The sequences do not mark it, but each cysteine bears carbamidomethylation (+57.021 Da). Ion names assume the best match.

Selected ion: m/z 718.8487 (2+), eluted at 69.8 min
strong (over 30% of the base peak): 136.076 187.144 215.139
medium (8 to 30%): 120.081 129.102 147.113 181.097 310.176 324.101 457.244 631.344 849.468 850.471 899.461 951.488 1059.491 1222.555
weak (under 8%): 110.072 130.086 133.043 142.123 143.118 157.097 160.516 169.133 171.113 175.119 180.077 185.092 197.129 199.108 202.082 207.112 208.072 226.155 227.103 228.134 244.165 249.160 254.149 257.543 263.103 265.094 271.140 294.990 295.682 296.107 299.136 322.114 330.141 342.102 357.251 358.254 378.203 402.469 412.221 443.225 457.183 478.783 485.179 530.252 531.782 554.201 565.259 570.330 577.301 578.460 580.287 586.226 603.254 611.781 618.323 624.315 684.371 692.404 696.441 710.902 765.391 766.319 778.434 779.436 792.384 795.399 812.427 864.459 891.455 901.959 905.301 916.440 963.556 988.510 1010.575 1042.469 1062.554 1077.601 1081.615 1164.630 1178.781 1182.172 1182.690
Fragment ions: immonium F (120.08); y1-H2O (129.10); y1-NH3 (130.09); immonium C(cam) (133.04); immonium Y (136.08); y1 (147.11); a2 (187.14); b2-H2O (197.13); b2 (215.14); int NI (228.13); int YC-CO (296.11); y2 (310.18); int YC (324.10); int SQN (330.14); b3 (378.20); int SQNI (443.23); y3 (457.24); y8++ (530.25); y4 (570.33); y9++ (611.78); y5 (684.37); y6-NH3 (795.40); y6 (812.43); y7 (899.46); y8-NH3 (1042.47); y8 (1059.49); y9 (1222.56)
Best hit: TIYCSQNIFYK
How sure: near certain
Modifications: only the fixed ones
Precursor mass error: +1.6 ppm
Protein: Putative Xaa-Pro aminopeptidase (A0A0F7SPK1)

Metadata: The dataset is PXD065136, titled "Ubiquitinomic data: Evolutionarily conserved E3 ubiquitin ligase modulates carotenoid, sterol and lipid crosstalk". The sample is from Phaffia rhodozyma. Experimental condition: strain: CBS 6938; genotype: wild type; material: cells; time: 12 h culture; extract: K-ε-GG ubiquitin remnant peptide enrichment. The digestion used trypsin. The instrument in this experiment was Q Exactive HF-X; ions were fragmented by HCD.